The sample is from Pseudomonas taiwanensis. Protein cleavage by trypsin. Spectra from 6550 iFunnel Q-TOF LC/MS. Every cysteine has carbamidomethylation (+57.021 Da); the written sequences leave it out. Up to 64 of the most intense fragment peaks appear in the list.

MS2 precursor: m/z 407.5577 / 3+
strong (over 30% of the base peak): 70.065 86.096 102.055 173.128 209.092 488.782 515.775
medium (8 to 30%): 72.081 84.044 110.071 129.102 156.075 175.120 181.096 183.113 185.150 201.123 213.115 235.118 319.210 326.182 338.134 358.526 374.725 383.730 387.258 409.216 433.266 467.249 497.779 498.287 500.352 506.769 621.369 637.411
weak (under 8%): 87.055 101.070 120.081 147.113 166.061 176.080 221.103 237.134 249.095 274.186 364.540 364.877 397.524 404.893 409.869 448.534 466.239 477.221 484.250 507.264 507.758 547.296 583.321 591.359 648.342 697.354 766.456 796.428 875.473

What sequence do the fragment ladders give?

The precursor ion at m/z 407.5577 carries charge 3+, so its neutral mass is 1219.651 Da.

y fragments, read from the C-terminus, starting with one water and one proton (19.018):
y1 175.120: +156.102 = R
y2 274.186: +99.066 = V
y4 500.352: +226.166 = possibly L/I + L/I
y5 637.411: +137.059 = H
y6 766.456: +129.045 = E
Gap from the last y ion to MH+: 454.20 = a stretch that the mass alone does not identify

These steps get as far as <gap 454.20>EH<gap 226.166>VR, leaving the gaps open.

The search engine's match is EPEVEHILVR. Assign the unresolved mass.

EPEV accounts for the 454.20 gap (calc. 454.206).
IL accounts for the 226.166 gap (calc. 226.168).
Total: 1219.656 Da calculated, 1219.651 Da from the precursor.

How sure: secure
Matched peaks:
- 70.065: P immonium
- 86.096: L/I immonium
- 102.055: a1
- 488.782: y8-H2O 2+
- 209.092: b2-H2O
- 110.071: H immonium
- 72.081: V immonium
- 433.266: y7 2+
- 497.779: y8 2+
- 383.730: y6 2+
- 374.725: y6-H2O 2+
- 500.352: y4
- 84.044: E-H2O immonium
- 338.134: b3-H2O
- 319.210: y5 2+
- 175.120: y1
- 637.411: y5
- 274.186: y2
- 766.456: y6